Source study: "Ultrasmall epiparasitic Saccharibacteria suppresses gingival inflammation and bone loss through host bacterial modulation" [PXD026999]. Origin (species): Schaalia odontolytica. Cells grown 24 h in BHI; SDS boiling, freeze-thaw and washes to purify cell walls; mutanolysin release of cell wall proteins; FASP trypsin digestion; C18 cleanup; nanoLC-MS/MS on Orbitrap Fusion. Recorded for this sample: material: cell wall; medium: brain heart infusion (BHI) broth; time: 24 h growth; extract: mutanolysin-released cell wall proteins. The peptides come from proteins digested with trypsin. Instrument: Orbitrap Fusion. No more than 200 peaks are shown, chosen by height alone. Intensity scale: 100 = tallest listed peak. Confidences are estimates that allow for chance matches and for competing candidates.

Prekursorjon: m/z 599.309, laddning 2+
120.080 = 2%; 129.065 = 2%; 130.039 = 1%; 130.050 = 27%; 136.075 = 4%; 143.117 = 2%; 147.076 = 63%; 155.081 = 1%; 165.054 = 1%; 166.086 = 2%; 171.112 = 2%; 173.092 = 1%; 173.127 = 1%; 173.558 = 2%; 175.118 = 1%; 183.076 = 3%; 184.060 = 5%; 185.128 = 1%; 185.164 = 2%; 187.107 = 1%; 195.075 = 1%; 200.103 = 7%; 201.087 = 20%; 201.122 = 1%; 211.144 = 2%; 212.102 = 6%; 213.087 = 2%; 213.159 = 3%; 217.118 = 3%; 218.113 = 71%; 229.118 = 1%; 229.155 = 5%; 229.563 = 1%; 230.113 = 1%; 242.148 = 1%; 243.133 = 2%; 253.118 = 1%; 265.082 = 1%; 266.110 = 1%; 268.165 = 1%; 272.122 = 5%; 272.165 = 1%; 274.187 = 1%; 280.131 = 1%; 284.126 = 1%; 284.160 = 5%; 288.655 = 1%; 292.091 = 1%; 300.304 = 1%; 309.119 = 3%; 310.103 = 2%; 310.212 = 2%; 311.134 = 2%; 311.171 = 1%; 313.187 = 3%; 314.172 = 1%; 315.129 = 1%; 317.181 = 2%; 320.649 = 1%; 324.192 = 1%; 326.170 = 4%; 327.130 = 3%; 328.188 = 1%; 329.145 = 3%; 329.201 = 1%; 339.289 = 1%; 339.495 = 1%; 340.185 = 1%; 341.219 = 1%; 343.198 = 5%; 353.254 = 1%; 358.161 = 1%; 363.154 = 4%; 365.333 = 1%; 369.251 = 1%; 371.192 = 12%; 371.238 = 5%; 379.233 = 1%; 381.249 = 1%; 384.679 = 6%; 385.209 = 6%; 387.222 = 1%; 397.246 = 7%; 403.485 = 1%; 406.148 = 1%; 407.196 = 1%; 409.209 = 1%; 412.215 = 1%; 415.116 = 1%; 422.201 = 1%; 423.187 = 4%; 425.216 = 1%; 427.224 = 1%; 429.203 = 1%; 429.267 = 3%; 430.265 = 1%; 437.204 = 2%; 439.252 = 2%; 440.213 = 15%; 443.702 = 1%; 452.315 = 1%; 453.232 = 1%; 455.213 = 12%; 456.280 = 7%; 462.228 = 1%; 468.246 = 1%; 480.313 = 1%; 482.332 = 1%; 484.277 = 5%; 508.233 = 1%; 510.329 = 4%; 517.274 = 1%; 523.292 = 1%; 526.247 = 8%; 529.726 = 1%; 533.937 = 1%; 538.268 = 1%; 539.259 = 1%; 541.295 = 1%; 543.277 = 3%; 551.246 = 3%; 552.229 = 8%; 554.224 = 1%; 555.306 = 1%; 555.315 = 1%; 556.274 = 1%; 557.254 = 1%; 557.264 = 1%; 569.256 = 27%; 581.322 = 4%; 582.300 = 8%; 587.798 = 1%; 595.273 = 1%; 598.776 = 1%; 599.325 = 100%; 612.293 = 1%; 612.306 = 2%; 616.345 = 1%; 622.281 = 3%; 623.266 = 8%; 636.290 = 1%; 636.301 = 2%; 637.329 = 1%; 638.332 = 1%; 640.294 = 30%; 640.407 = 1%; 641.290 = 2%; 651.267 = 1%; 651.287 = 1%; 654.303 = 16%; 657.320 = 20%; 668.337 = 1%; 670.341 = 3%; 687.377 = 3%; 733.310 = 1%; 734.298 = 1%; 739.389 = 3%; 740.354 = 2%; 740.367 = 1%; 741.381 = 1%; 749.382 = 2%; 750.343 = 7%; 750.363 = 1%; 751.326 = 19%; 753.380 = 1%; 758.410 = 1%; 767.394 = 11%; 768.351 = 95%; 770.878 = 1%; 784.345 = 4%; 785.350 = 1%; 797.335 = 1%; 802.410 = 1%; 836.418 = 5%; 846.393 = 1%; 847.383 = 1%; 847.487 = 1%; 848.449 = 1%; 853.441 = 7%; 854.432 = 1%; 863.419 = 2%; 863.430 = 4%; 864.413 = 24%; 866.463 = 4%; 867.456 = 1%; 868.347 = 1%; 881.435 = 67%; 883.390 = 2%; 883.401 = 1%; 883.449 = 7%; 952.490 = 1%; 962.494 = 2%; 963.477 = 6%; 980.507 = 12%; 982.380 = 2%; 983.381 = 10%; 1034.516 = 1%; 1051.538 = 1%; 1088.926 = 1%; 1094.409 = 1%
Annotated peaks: y1-18 at 129.065 | y1-17 at 130.050 | VA-28 internal at 143.117 | y1 at 147.076 | VA internal at 171.112 | LV-28 internal at 185.164 | b2-17 at 195.075 | y2-18 at 200.103 | y2-17 at 201.087 | DL-28 internal at 201.122 | b2 at 212.102 | PD internal at 213.087 | LV internal at 213.159 | y2 at 218.113 | DL internal at 229.118 | QL internal at 242.148 | LE internal at 243.133 | b3-18 at 309.119 | b3-17 at 310.103 | EAQ-18 internal at 311.134 | AQL internal at 313.187 | LEA internal at 314.172 | y3 at 317.181 | PDL internal at 326.170 | b3 at 327.130 | EAQ internal at 329.145 | QLV internal at 341.219 | DLE internal at 358.161 | a4 at 412.215 | b4-18 at 422.201 | b4-17 at 423.187 | b4 at 440.213 | PDLE internal at 455.213 | PDLEA internal at 526.247 | y5-17 at 541.295 | b5-18 at 551.246 | b5-17 at 552.229 | b5 at 569.256 | a6 at 612.293 | b6-18 at 622.281 | b6-17 at 623.266 | b6 at 640.294 | PDLEAQ internal at 654.303 | a7 at 740.354 | y7-17 at 741.381 | b7-18 at 750.343 | b7-17 at 751.326 | y7 at 758.410 | b7 at 768.351 | a8 at 853.441 | b8-18 at 863.430 | b8-17 at 864.413 | b8 at 881.435 | b9-18 at 962.494 | b9-17 at 963.477 | b9 at 980.507 | b10-17 at 1034.516 | b10 at 1051.538
Peptide matches:
- NPDLEAQLVAQ: 0.99
Modified residues: none | Molecular formula: C51H84N14O19 | Explained intensity: 63% | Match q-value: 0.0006 | Protein: Small ribosomal subunit protein uS3 (rpsC, A0A2I1I1Q6) | Protein positions: 112-122 | Species: Schaalia odontolytica | Measured neutral mass: 1196.603 Da | Residues whose order the peaks leave open: N1-P2